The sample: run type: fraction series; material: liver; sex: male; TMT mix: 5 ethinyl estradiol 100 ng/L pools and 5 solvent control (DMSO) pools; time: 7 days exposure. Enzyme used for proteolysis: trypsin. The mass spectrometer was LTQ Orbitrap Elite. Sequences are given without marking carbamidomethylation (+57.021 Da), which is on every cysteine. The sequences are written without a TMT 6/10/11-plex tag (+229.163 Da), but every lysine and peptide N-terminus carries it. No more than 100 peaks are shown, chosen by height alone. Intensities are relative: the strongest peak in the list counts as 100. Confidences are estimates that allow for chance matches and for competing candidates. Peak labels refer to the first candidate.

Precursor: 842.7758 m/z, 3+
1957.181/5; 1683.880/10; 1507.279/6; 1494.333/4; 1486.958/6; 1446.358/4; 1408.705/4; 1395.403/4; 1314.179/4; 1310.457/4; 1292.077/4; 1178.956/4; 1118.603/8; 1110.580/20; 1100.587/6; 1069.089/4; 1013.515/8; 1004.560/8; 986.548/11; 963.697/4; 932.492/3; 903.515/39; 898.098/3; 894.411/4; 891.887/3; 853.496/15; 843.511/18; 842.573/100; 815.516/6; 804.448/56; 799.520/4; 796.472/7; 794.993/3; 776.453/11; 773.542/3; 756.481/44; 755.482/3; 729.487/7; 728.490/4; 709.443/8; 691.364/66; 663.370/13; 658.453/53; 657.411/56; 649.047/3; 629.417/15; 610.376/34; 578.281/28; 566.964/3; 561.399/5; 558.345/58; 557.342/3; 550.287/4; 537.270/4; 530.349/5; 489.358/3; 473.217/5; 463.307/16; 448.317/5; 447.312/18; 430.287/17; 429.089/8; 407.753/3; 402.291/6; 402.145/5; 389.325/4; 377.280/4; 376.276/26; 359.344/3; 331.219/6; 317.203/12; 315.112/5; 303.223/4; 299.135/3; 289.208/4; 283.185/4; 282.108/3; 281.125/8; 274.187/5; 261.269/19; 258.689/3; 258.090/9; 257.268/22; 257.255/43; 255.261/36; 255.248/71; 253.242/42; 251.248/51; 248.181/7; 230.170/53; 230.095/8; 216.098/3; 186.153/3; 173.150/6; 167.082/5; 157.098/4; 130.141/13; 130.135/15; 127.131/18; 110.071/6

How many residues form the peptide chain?
Number of residues: 19.

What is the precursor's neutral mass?
2525.306 Da, calculated as (m/z − 1.00728) × 3.

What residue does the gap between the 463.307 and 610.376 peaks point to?
The gap amounts to 147.069; the matching residue is phenylalanine (F) at residue mass 147.068.

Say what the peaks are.
127.131  reporter
130.135  reporter
130.141  reporter
230.170  intact tag
281.125  int. NPS-18
299.135  int. NPS
303.223  a1
315.112  int. PCG
331.219  b1
376.276  y1
377.280  y1 isotope
402.145  int. PCGS
463.307  y2
550.287  a3
578.281  b3
610.376  y3
663.370  a4
691.364  b4
709.443  y4
776.453  a5
796.472  y5
804.448  b5
853.496  y6
903.515  b6
986.548  b7-18
1004.560  b7
1013.515  y7
1100.587  b8-18
1110.580  y8
1118.603  b8
1408.705  y11

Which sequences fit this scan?
TSCLIVTNPSNPCGSVFSK
Match probability: 99%
Other contenders: -

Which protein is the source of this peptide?
Tyrosine aminotransferase (A0A3Q2DFZ2), residues 223 to 241.

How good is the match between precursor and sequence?
Calculated m/z: 842.7747; error: +1.3 ppm.

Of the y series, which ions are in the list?
y1, y2, y3, y4, y5, y6, y7, y8 and y11.

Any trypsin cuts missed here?
Missed cleavages: none.